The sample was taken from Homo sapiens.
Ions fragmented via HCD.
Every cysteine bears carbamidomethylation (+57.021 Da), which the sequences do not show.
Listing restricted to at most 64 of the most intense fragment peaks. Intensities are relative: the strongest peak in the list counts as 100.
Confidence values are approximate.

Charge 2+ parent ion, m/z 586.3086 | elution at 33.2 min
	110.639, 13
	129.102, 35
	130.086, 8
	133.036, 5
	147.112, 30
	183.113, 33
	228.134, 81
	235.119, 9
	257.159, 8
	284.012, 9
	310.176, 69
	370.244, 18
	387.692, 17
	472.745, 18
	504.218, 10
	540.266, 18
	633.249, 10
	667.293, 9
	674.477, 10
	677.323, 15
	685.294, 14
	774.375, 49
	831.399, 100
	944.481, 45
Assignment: AGVLGPHTEYK
Reliability: 0.99
Modifications: none | Chemical formula: C53H82N14O16 | Monoisotopic mass: 1170.6033 Da | Intensity explained: 78% | Backbone bonds with an ion: 7 of 10 | Protein's organism: Homo sapiens | Neutral mass: 1170.603 Da | Stretches of unproven order: A1-V3, T8-E9
Peaks accounted for: 129.10 is y1-H2O | 130.09 is y1-NH3 | 147.11 is y1 | 228.13 is b3 | 235.12 is int PH | 310.18 is y2 | 387.69 is y6^2+ | 472.75 is y8^2+ | 540.27 is y4 | 677.32 is y5 | 774.38 is y6 | 831.40 is y7 | 944.48 is y8